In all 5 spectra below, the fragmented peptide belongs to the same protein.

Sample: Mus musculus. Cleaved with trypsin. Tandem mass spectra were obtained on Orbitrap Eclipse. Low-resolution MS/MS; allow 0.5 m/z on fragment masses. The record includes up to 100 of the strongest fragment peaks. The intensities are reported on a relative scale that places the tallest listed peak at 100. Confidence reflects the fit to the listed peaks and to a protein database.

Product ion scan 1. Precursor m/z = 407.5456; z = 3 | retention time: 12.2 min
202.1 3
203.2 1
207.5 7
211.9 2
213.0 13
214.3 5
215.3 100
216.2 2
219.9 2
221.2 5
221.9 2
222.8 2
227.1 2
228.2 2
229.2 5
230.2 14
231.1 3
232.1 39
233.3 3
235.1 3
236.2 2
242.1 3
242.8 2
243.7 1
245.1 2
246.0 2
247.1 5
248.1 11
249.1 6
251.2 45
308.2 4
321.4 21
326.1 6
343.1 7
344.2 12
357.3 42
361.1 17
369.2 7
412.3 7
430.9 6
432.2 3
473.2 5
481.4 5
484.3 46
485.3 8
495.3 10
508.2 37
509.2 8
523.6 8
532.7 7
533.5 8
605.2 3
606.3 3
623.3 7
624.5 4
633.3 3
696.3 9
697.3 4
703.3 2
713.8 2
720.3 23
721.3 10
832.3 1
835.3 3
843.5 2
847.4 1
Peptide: [TMT6plex]-RDPDFEGR
Probability correct: 99%
Assignments: 232.1 y2, 251.2 b2^2, 343.1 y3-H2O, 357.3 b4^2, 361.1 y3 or y6^2, 484.3 b2-NH3, 485.3 b2-NH3 13C, 495.3 b6^2, 508.2 y4, 509.2 y4 13C, 623.3 y5, 696.3 b4-NH3, 697.3 b4-NH3 13C, 720.3 y6, 721.3 y6 13C, 835.3 y7

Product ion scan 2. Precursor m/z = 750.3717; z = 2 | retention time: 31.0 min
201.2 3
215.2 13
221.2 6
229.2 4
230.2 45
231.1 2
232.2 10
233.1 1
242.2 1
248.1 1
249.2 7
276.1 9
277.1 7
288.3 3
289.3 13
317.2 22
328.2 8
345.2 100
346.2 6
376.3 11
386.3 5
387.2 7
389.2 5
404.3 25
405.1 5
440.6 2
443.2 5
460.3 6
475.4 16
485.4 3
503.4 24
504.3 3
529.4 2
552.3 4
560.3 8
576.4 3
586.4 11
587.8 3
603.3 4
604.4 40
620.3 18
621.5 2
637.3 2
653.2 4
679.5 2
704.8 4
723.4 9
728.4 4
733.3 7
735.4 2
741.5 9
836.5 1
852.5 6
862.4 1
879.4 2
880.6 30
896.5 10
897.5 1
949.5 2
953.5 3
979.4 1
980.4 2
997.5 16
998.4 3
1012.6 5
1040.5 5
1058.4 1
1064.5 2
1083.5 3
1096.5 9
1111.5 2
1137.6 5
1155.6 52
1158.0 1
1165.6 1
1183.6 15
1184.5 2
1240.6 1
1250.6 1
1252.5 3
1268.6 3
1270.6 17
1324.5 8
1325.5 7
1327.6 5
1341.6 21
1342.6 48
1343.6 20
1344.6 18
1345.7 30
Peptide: [TMT6plex]-SSVTFEC[Carbamidomethyl]DLGR
Probability correct: 99%
Assignments: 215.2 y2-NH3, 232.2 y2, 289.3 a1, 317.2 b1, 328.2 y3-NH3, 345.2 y3, 376.3 a2, 386.3 b2-H2O, 387.2 b2-NH3, 404.3 b2, 405.1 b2 13C, 443.2 y4-NH3, 460.3 y4, 475.4 a3, 485.4 b3-H2O, 503.4 b3, 504.3 b3 13C, 576.4 a4, 586.4 b4-H2O, 603.3 y5-NH3, 604.4 b4, 620.3 y5, 723.4 a5, 741.5 prec-H2O^2, 852.5 a6, 879.4 y7-NH3, 880.6 b6, 896.5 y7, 897.5 y7 13C, 979.4 y8-H2O, 997.5 y8, 998.4 y8 13C, 1012.6 a7, 1040.5 b7, 1096.5 y9, 1137.6 b8-H2O, 1155.6 b8, 1165.6 y10-H2O, 1183.6 y10, 1184.5 y10 13C, 1250.6 b9-H2O, 1268.6 b9

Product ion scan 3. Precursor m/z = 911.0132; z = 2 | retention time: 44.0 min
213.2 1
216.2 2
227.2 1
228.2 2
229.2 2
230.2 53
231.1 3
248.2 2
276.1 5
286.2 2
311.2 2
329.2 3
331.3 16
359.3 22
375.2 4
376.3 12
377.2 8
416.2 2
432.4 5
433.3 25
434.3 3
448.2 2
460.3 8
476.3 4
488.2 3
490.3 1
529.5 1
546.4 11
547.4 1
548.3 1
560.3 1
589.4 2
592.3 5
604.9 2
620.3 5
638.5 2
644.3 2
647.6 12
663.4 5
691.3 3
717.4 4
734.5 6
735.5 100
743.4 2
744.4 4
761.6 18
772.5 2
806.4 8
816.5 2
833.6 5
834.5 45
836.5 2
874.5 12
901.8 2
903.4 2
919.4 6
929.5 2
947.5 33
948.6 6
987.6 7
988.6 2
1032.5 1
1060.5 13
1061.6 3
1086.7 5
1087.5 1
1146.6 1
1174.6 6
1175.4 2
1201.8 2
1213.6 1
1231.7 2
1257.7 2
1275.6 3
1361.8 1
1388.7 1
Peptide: [TMT6plex]-ETC[Carbamidomethyl]DVIINTLGK[TMT6plex]
Probability correct: 99%
Assignments: 331.3 a1, 359.3 b1, 376.3 y1, 416.2 y2-NH3, 432.4 a2, 433.3 y2, 434.3 y2 13C, 460.3 b2, 546.4 y3, 547.4 y3 13C, 592.3 a3, 620.3 b3, 647.6 y4, 717.4 b4-H2O, 735.5 b4, 743.4 y5-H2O, 744.4 y5-NH3, 761.6 y5, 806.4 a5, 834.5 b5, 874.5 y6, 919.4 a6, 929.5 b6-H2O, 947.5 b6, 948.6 b6 13C, 987.6 y7, 988.6 y7 13C, 1060.5 b7, 1061.6 b7 13C, 1086.7 y8, 1087.5 y8 13C, 1174.6 b8, 1175.4 b8 13C, 1275.6 b9

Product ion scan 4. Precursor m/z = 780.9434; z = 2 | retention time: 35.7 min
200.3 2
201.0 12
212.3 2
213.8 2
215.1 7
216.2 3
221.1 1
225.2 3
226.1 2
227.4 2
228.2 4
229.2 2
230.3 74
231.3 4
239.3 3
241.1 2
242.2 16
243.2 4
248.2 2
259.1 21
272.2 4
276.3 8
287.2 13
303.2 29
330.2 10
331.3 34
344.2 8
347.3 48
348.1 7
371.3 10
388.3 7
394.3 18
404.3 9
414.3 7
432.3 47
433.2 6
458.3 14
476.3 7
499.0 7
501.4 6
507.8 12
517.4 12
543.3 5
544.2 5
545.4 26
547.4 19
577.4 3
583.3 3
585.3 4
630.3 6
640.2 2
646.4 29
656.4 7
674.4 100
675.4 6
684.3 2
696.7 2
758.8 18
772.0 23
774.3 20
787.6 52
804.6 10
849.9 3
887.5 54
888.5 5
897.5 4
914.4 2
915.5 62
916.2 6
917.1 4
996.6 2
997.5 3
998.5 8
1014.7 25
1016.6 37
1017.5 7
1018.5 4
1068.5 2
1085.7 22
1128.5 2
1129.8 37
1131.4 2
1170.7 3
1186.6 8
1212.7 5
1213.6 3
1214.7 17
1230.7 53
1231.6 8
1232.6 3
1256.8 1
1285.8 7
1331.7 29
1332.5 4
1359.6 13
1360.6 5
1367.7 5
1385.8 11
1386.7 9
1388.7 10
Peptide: [TMT6plex]-TTIELQVAEATR
Probability correct: 99%
Assignments: 259.1 y2-NH3, 276.3 y2, 303.2 a1, 330.2 y3-NH3, 331.3 b1, 347.3 y3, 404.3 a2, 414.3 b2-H2O, 432.3 b2, 433.2 b2 13C, 458.3 y4-H2O, 476.3 y4, 517.4 a3, 545.4 b3, 547.4 y5, 646.4 y6, 656.4 b4-H2O, 674.4 b4, 675.4 b4 13C, 772.0 prec-H2O^2, 774.3 y7, 787.6 b5, 887.5 y8, 888.5 y8 13C, 897.5 b6-H2O, 915.5 b6, 996.6 b7-H2O, 998.5 y9-H2O, 1014.7 b7, 1016.6 y9, 1017.5 y9 13C, 1085.7 b8, 1129.8 y10, 1212.7 y11-H2O, 1214.7 b9, 1230.7 y11, 1231.6 y11 13C, 1285.8 b10

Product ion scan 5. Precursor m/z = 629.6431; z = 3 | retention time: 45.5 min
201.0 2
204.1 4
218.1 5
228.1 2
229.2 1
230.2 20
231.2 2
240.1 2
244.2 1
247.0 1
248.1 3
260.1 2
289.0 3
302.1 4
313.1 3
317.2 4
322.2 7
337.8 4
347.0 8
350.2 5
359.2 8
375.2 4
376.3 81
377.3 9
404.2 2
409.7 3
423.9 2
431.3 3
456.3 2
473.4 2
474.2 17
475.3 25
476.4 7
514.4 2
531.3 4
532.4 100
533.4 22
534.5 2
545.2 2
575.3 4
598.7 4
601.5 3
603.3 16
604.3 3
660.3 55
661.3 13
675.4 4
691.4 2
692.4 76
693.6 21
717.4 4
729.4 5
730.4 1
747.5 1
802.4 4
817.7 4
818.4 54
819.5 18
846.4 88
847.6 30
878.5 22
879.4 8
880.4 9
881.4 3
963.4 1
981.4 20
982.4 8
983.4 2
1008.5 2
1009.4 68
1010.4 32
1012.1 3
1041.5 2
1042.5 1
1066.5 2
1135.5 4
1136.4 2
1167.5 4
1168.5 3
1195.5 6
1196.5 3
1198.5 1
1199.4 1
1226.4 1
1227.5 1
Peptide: [TMT6plex]-EDEGWYWC[Carbamidomethyl]GVK[TMT6plex]
Probability correct: 99%
Assignments: 347.0 y4^2, 359.2 b1, 376.3 y1, 377.3 y1 13C, 456.3 b2-H2O, 474.2 b2, 475.3 y2, 476.4 y2 13C, 514.4 y3-H2O, 532.4 y3, 533.4 y3 13C, 575.3 a3, 603.3 b3, 604.3 b3 13C, 660.3 b4, 661.3 b4 13C, 675.4 y4-NH3, 692.4 y4, 693.6 y4 13C, 846.4 b5, 847.6 b5 13C, 878.5 y5, 879.4 y5 13C, 981.4 a6, 1009.4 b6, 1010.4 b6 13C, 1041.5 y6, 1042.5 y6 13C, 1195.5 b7, 1196.5 b7 13C

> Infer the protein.
Polymeric immunoglobulin receptor (Pigr, O70570).

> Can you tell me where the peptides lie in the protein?
SSVTFECDLGR (251-261), ETCDVIINTLGK (276-287), RDPDFEGR (288-295), TTIELQVAEATR (450-461), EDEGWYWCGVK (539-549).

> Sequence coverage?
54 of 771 residues; coverage 7%.